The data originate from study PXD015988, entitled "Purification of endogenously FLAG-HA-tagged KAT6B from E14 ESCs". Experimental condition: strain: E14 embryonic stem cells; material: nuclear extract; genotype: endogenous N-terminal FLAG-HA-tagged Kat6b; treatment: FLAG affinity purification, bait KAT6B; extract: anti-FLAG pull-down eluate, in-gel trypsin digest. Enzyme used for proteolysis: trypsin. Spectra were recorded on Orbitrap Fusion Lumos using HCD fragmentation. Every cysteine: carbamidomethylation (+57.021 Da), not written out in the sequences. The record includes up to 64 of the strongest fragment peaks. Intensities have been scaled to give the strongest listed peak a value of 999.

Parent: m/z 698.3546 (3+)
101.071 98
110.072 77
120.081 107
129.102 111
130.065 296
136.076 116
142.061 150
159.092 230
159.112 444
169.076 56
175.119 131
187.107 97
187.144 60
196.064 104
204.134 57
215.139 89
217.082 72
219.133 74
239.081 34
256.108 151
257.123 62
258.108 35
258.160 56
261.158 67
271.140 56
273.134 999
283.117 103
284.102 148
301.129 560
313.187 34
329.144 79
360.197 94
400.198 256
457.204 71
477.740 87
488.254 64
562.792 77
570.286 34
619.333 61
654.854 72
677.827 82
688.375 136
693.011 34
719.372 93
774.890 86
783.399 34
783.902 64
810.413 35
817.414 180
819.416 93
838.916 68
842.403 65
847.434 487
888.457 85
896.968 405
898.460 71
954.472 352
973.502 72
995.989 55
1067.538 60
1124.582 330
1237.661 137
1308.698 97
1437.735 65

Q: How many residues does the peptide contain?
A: It contains 19 residues.

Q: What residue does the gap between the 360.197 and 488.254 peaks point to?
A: A gap of 128.057 fits glutamine (Q), residue mass 128.059.

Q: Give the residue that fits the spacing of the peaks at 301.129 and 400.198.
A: The observed gap, 99.069, agrees with the residue mass of valine (V), 99.068.

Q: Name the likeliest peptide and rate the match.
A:
1. NWVGAQEALGLHESLQGQR [0.99]

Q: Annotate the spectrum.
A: 175.119 (y(1)), 360.197 (y(3)), 488.254 (y(4)), 688.375 (y(6)), 817.414 (y(7)), 954.472 (y(8)), 477.740 (y(8)++), 1124.582 (y(10)), 562.792 (y(10)++), 1237.661 (y(11)), 619.333 (y(11)++), 1308.698 (y(12)), 654.854 (y(12)++), 1437.735 (y(13)), 719.372 (y(13)++), 783.399 (y(14)++), 847.434 (y(16)++), 896.968 (y(17)++), 301.129 (b(2)), 400.198 (b(3)), 774.890 (y(14)-NH3++), 810.413 (y(15)-NH3++), 838.916 (y(16)-NH3++), 888.457 (y(17)-NH3++), 283.117 (b(2)-H2O), 284.102 (b(2)-NH3), 273.134 (a(2)), 217.082 (internal ES), 257.123 (internal GAQ), 258.108 (internal QE), 329.144 (internal AQE), 101.071 (imm(Q)), 110.072 (imm(H)), 159.092 (imm(W)), 783.902 (y(14)++ M+1)

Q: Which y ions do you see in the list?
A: y1, y3, y4, y6, y7, y8, y10, y11, y12, y13, y14, y16 and y17.

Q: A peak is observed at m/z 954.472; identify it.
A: m/z 954.472 is y(8): the last 8 residues (HESLQGQR), charge 1+.